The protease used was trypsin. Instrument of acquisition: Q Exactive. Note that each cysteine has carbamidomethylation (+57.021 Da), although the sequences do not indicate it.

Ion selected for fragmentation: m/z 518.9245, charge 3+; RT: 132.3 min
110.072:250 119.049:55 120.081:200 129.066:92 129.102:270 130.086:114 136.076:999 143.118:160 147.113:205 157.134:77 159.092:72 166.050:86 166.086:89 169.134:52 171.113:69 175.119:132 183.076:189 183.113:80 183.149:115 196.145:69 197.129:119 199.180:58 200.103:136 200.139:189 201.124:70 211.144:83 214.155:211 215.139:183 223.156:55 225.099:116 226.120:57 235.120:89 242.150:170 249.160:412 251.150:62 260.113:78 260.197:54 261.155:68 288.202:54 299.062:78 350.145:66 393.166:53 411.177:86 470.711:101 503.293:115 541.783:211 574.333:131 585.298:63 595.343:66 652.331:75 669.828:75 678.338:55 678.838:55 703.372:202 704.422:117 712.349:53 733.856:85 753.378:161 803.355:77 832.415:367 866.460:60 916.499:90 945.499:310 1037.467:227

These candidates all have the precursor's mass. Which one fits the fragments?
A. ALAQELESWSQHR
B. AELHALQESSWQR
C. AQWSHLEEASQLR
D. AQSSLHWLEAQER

AQWSHLEEASQLR, labeled C. Tally of matched b and y ions: 1 for A, 2 for B, 11 for C and 3 for D.

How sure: 90%
Ion assignments: imm H (110.07), imm W (159.09), y1 (175.12), b2-NH3 (183.08), b2 (200.10), y2 (288.20), int(WSH-H2O) (393.17), int(WSH) (411.18), y4 (503.29), y9²⁺ (541.78), y5 (574.33), y10²⁺ (585.30), y11-NH3²⁺ (669.83), y11²⁺ (678.34), y11²⁺ 13C (678.84), y6 (703.37), y12-NH3²⁺ (733.86), y7 (832.42), y8 (945.50)